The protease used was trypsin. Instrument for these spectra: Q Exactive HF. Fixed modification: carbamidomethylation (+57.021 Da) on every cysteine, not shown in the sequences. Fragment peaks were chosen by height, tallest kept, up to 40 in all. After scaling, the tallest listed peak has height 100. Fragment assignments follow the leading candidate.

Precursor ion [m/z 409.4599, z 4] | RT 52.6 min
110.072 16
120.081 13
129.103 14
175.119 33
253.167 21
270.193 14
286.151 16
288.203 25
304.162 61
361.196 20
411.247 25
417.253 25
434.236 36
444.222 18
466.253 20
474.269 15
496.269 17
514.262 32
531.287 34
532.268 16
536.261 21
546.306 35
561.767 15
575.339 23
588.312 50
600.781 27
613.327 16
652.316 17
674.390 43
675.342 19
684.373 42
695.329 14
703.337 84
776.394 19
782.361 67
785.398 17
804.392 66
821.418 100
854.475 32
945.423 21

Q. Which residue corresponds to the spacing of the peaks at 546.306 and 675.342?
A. The gap comes to 129.036. The residue that fits is glutamate (E), residue mass 129.043.

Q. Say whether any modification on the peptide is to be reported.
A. No, none.

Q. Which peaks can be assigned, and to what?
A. 120.08 (Imm-F) | 175.12 (y1) | 253.17 (b2-NH3) | 270.19 (b2) | 286.15 (y2-H2O) | 304.16 (y2) | 474.27 (y4) | 514.26 (y5-NH3) | 531.29 (y5) | 536.26 (y10-H2O^2) | 546.31 (b4) | 588.31 (y6) | 600.78 (b11-H2O^2) | 675.34 (b5) | 703.34 (y7) | 776.39 (a6) | 804.39 (b6)

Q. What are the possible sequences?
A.
1) LRFEEEKDGGGLER (very strong)

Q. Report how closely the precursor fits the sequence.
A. The calculated m/z comes out at 409.4588, for an error of +2.7 ppm.